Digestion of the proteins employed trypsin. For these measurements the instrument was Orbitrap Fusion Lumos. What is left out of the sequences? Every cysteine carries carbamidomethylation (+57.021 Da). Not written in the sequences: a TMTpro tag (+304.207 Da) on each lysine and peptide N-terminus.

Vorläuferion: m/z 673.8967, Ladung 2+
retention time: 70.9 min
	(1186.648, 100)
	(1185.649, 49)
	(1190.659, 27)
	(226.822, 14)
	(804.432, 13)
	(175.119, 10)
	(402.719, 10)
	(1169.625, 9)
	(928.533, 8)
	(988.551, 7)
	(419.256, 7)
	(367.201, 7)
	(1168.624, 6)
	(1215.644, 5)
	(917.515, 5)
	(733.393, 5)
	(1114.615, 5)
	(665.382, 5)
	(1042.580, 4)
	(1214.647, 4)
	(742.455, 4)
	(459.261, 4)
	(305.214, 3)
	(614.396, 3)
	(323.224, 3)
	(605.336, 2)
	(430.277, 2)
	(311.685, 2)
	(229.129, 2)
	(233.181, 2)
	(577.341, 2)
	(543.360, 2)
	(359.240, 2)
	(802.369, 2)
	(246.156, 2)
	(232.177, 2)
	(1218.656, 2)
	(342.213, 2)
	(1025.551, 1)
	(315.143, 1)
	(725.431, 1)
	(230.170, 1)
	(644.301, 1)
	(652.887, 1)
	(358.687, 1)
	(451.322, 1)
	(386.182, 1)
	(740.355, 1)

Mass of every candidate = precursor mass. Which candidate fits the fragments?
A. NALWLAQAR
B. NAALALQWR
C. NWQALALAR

C, peptide NWQALALAR. Matching the b and y ions to the spectrum gives 4 for A, 3 for B and 14 for C.

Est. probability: 99%
Fragment annotation: {"175.119": "y1", "229.129": "y2-NH3", "246.156": "y2", "305.214": "cleaved tag", "342.213": "y3-NH3", "359.240": "y3", "386.182": "WQA internal", "419.256": "b1", "430.277": "y4", "543.360": "y5", "577.341": "a2", "605.336": "b2", "614.396": "y6", "665.382": "p-NH3²⁺", "725.431": "y7-NH3", "733.393": "b3", "742.455": "y7", "804.432": "b4", "917.515": "b5", "928.533": "y8", "988.551": "b6"}